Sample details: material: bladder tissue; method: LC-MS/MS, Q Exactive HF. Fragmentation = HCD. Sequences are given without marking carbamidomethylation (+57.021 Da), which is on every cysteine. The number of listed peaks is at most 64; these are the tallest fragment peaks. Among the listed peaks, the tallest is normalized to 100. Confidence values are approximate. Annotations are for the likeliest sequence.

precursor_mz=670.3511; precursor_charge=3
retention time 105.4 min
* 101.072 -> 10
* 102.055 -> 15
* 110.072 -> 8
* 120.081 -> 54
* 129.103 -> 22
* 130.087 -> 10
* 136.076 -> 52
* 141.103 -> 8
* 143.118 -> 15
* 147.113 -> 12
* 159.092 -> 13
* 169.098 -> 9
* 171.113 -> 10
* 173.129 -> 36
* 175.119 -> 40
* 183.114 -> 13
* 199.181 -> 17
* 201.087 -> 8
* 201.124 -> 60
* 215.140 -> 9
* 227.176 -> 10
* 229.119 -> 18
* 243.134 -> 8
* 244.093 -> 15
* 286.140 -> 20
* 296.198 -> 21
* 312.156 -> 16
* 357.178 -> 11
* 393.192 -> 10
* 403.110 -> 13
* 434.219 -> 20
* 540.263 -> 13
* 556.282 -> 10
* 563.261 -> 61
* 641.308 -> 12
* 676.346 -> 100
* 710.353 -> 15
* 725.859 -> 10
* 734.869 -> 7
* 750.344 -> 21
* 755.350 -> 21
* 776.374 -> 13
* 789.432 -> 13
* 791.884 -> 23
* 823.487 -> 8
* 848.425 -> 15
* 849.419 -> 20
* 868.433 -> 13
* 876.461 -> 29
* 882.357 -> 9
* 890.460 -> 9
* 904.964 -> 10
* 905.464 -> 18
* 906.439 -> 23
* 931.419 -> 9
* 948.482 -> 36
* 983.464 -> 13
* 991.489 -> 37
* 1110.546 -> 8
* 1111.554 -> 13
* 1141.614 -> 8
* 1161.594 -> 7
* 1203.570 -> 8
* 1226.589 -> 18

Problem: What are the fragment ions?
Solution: {"175.119": "y(1)", "393.192": "y(3)", "540.263": "y(4)", "641.308": "y(5)", "755.350": "y(6)", "868.433": "y(7)", "983.464": "y(8)", "1111.554": "y(9)", "556.282": "y(9)^2", "1226.589": "y(10)", "791.884": "y(13)^2", "848.425": "y(14)^2", "904.964": "y(15)^2", "948.482": "y(16)^2", "201.124": "b(2)", "1141.614": "b(10)", "312.156": "y(5)-H2O^2", "725.859": "y(12)-NH3^2", "183.114": "b(2)-H2O", "296.198": "b(3)-H2O", "173.129": "a(2)", "199.181": "int(LL-CO)", "227.176": "int(LL)", "229.119": "int(LD)", "244.093": "int(DQ)", "357.178": "int(LDQ)", "101.072": "Imm-Q", "120.081": "Imm-F", "905.464": "y(15)^2 iso1"}

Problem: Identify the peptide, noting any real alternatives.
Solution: ISLLDQLDKDINTFSMR (prob. 99%)

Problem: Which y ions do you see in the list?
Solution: y1, y3, y4, y5, y6, y7, y8, y9, y10, y13, y14, y15 and y16.

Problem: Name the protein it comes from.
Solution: Nucleolar protein 56 (NOP56, O00567), residues 172 to 188.